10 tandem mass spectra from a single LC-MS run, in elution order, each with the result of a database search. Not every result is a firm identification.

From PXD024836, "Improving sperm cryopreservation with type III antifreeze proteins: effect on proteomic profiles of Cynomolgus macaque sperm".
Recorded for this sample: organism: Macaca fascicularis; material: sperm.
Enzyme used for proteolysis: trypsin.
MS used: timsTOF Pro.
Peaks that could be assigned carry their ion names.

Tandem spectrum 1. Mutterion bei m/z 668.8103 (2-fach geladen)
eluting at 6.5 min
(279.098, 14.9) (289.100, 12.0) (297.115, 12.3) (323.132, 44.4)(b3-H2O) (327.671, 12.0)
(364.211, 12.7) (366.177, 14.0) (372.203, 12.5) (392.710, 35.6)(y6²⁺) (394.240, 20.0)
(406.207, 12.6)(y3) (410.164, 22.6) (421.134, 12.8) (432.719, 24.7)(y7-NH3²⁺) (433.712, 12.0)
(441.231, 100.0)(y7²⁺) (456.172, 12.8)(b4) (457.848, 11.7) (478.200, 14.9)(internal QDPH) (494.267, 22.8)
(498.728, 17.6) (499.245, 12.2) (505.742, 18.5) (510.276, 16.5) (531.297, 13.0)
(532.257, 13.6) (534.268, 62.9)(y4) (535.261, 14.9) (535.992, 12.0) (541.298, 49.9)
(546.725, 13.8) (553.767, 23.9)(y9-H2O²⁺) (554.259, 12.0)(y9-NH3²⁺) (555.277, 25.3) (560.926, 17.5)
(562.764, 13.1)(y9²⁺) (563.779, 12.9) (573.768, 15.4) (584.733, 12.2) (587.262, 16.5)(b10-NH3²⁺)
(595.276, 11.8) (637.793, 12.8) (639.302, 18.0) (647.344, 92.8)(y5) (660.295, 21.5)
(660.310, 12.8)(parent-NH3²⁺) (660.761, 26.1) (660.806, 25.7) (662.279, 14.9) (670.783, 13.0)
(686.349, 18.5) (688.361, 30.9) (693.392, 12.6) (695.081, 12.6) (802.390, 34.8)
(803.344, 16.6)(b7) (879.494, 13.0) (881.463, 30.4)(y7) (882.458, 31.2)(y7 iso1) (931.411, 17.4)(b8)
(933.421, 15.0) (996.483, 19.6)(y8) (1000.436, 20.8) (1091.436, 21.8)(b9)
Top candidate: [Glu->pyro-Glu]-ETQDPHLQC[Carbamidomethyl]VK, 65%
Precursor neutral mass: 1335.606 Da

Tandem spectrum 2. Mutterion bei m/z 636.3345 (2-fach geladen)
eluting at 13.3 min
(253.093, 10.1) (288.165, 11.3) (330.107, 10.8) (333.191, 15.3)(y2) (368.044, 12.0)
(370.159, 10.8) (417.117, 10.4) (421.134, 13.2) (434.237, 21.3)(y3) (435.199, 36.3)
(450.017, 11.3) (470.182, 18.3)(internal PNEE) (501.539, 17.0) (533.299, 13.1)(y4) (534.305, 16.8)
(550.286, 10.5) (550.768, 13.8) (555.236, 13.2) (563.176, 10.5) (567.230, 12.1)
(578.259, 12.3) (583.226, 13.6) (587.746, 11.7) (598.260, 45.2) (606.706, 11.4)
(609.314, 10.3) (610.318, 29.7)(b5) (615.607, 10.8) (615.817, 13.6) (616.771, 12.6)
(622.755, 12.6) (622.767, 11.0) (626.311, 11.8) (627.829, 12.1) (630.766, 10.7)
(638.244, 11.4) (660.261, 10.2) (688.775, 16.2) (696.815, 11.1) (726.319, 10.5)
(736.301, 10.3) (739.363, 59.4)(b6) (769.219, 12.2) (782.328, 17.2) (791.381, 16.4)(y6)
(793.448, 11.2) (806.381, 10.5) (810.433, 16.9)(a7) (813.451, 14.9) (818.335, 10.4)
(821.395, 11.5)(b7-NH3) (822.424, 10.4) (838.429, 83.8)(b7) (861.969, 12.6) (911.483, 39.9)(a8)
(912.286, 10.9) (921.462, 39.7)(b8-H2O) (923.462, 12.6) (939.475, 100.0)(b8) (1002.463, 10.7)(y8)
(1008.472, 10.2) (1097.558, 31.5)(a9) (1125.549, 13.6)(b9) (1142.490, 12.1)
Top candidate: LRPNEEVTWK, 99%
Modifications: none
Precursor error: -9.9 ppm
Precursor neutral mass: 1270.654 Da
Specificity: one end was not made by the enzyme
Order not fixed by the main ion series: L1-R2, P3-N4

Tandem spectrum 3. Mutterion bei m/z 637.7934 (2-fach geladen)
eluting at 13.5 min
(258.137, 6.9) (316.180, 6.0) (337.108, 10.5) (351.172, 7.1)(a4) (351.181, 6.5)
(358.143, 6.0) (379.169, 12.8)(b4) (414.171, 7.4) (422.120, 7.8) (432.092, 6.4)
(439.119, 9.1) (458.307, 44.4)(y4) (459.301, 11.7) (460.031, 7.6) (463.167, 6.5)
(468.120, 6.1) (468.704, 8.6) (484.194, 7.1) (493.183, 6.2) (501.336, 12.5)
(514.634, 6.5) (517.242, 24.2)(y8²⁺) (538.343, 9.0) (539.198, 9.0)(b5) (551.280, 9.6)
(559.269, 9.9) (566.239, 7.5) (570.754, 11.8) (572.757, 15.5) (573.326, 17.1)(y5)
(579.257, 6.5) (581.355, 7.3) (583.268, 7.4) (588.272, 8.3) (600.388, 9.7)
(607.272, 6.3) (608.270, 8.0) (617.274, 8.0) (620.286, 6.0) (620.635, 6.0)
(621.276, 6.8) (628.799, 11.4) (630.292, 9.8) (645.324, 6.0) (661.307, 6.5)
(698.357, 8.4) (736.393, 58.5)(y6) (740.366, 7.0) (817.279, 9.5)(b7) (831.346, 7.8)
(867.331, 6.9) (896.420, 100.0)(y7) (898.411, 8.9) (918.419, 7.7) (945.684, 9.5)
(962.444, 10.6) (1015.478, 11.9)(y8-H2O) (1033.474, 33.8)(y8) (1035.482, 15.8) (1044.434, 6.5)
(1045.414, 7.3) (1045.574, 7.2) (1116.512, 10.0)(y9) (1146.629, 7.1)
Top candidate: GTT[Dehydrated]HC[Carbamidomethyl]YDGLLR, 75%; or GT[Dehydrated]THC[Carbamidomethyl]YDGLLR, 15%
The fragments leave the site open.
Precursor neutral mass: 1273.572 Da

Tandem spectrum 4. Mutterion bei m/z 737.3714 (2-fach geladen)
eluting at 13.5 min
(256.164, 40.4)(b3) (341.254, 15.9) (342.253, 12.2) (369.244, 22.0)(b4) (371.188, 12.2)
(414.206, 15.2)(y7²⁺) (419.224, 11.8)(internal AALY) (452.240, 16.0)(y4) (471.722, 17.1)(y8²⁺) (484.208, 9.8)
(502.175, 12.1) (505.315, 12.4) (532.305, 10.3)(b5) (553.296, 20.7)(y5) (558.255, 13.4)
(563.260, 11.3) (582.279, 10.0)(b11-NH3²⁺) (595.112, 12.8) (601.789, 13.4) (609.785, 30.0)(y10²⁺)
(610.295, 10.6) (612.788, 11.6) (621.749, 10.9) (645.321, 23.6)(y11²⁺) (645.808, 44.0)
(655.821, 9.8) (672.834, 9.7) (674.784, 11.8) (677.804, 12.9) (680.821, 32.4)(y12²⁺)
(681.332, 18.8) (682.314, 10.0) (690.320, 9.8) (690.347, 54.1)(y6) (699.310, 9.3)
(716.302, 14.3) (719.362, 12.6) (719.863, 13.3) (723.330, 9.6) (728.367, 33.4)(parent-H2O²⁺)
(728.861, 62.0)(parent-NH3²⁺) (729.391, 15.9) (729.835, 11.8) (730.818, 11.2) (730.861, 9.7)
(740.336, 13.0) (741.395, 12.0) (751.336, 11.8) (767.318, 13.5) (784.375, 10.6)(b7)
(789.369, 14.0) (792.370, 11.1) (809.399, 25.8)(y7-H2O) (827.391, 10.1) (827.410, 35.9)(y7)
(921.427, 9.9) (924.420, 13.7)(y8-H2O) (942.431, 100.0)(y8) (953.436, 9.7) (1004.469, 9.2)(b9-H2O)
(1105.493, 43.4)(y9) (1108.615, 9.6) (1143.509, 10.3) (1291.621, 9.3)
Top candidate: LAALYN[Deamidated]HHTGTFK, 99%
Modifications: deamidation on N6
Precursor error: -8.8 ppm
Precursor neutral mass: 1472.728 Da
Order not fixed by the main ion series: G10-K13

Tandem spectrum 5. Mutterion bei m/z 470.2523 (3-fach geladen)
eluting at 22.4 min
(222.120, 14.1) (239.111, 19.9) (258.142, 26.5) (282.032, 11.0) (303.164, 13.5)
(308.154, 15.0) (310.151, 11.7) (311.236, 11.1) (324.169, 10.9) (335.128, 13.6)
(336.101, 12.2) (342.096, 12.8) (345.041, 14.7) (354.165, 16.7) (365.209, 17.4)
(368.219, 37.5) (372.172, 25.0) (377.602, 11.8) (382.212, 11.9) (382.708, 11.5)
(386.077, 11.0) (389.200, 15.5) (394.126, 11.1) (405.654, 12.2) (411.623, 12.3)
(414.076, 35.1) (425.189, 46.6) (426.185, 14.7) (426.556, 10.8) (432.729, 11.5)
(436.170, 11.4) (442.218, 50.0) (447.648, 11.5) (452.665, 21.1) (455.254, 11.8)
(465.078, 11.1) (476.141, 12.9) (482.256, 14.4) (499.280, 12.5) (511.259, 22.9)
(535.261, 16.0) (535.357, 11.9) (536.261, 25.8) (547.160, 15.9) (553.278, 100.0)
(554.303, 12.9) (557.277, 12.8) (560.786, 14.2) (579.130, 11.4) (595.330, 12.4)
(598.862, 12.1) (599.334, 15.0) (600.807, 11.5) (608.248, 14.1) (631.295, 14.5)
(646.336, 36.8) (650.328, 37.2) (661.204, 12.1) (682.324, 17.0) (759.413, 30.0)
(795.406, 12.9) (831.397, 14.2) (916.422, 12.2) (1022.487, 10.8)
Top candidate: unknown
Precursor neutral mass: 1407.735 Da

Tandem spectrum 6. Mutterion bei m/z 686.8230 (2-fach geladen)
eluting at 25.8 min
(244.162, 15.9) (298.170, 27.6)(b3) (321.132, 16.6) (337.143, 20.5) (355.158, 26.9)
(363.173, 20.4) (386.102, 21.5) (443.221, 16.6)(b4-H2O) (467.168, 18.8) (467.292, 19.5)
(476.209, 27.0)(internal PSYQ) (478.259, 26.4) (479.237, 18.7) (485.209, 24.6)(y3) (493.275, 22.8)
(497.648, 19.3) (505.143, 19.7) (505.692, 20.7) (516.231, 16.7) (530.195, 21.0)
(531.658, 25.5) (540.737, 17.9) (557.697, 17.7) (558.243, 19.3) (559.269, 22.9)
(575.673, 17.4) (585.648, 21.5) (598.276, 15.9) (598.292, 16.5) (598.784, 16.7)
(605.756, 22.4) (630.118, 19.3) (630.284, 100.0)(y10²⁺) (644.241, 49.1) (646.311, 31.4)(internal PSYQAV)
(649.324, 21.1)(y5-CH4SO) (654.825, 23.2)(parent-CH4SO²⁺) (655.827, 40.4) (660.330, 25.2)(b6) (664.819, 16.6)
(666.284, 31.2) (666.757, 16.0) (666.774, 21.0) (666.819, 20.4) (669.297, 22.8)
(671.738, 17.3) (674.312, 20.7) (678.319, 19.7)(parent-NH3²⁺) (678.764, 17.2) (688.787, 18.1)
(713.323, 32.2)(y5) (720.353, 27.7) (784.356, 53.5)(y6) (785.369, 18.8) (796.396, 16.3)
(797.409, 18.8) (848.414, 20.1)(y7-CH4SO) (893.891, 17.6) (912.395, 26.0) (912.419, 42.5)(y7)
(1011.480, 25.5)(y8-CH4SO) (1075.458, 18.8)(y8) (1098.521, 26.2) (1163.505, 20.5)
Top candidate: LPSYQAVEYM[Oxidation]R, 99%
Modifications: oxidation on M10
Precursor error: -13.0 ppm
Precursor neutral mass: 1371.631 Da
Specificity: one end was not made by the enzyme
Order not fixed by the main ion series: P2-S3, V7-E8, Y9-R11

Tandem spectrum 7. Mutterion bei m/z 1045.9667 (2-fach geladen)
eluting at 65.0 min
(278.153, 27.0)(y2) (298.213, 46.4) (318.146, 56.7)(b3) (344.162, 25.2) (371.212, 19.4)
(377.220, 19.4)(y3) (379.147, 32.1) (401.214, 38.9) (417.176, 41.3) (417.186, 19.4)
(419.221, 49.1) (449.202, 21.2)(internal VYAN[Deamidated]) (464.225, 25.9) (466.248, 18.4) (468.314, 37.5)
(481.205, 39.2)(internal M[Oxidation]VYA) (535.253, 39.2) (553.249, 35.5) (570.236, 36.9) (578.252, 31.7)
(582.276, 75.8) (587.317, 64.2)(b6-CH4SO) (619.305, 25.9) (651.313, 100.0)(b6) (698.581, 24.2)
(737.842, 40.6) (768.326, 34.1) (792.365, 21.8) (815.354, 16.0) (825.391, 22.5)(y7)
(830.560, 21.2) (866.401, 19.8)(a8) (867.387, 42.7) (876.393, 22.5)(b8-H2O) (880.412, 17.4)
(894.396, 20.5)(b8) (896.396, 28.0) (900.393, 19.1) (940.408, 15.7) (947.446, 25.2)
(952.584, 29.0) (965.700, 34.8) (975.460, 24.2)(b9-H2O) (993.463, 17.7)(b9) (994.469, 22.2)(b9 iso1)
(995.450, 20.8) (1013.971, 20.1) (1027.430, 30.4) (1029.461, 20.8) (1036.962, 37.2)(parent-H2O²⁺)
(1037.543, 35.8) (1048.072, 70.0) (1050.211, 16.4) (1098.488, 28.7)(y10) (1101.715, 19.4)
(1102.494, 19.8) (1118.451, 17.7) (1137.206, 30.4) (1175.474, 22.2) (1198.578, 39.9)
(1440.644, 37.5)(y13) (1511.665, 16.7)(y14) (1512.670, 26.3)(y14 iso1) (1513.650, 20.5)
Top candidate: GLM[Oxidation]VYAN[Deamidated]QVASDMMVSVMK, 45%; or GLM[Oxidation]VYANQ[Deamidated]VASDMMVSVMK, 25%
The fragments leave the site open.
Precursor neutral mass: 2089.919 Da

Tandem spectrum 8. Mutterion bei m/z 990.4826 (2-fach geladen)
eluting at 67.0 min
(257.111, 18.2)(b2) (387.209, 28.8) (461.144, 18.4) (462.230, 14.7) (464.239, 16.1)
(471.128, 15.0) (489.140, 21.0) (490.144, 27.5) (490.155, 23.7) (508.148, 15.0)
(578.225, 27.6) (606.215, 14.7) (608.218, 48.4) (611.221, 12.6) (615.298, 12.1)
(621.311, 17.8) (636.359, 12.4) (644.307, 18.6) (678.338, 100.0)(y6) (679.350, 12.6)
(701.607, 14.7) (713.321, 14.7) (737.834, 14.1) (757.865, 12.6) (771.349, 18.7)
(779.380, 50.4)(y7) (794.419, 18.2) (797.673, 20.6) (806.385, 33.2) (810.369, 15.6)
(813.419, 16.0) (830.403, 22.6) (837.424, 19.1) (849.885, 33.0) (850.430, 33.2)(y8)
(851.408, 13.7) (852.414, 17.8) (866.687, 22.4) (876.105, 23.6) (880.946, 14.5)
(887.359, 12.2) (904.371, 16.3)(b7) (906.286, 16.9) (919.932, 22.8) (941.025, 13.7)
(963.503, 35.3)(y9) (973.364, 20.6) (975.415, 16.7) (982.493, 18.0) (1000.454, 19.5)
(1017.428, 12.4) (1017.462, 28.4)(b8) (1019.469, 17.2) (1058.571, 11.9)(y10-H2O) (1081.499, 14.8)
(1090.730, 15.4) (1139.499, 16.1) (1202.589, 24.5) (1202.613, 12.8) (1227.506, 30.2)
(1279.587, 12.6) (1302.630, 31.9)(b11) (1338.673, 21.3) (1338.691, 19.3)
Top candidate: [Delta:H(2)C(2)]-TEIIC[Carbamidomethyl]C[Carbamidomethyl]TLIATPVGYDK, 40%
Precursor neutral mass: 1978.951 Da

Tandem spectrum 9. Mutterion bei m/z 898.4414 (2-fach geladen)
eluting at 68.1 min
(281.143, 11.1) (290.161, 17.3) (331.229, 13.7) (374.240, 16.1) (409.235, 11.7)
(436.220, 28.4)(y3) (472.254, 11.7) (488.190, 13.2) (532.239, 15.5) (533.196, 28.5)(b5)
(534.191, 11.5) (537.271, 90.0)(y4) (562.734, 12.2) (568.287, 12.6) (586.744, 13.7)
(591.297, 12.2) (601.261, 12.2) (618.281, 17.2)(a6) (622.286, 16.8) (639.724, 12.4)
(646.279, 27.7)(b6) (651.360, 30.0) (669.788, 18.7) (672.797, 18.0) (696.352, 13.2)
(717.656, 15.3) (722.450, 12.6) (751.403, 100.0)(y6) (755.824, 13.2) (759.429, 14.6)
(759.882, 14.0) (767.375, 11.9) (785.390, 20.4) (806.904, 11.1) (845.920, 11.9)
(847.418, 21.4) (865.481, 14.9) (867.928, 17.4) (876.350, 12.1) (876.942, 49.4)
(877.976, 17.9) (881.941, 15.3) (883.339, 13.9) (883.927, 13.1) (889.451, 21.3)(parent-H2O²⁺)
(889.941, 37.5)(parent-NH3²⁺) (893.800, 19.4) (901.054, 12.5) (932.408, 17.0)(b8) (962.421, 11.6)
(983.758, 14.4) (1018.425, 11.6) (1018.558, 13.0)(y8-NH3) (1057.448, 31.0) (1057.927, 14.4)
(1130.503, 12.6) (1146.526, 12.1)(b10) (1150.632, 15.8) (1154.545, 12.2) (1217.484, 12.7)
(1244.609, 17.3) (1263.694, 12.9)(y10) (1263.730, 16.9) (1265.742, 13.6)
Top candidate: NASEMIDK[Carbamyl]LTLTFNR, 40%
Precursor neutral mass: 1794.868 Da

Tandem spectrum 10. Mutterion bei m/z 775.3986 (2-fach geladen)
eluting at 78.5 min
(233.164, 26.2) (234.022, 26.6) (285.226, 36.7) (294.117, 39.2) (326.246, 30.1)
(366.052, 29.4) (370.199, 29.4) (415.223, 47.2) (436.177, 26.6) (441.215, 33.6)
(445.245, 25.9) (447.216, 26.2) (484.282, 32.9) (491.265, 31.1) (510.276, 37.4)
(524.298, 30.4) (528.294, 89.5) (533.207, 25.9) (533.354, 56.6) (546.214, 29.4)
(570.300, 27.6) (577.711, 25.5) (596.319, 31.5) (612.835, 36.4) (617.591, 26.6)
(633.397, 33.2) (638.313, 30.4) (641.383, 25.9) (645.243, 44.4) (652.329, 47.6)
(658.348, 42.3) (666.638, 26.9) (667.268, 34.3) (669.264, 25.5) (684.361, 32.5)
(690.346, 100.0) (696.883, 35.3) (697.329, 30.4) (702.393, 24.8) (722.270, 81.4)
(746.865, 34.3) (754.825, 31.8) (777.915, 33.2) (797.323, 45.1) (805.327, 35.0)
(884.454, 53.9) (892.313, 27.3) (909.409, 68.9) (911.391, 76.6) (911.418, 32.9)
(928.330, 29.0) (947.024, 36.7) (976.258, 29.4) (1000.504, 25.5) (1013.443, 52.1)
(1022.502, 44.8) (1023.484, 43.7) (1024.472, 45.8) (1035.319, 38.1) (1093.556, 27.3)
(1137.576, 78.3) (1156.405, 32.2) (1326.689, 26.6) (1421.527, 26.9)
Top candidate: unassigned
Precursor neutral mass: 1548.783 Da